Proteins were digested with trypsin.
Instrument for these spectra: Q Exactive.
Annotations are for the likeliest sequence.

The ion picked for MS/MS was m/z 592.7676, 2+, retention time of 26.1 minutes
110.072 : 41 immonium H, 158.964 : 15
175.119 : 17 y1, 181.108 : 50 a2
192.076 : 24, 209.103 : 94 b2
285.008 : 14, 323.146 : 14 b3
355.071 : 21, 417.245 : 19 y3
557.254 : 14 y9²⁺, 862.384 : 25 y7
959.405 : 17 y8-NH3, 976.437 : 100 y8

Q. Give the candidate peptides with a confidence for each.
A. AHNSENDLER
How sure: confident, 99%
Next best: none

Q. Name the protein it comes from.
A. Sodium/potassium exporting P-type ATPase 5 (ENA5, Q12691), residues 1056 to 1065.

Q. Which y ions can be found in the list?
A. y1, y3, y7, y8 and y9.

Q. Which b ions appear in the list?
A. b2 and b3.

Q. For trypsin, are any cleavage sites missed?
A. Zero.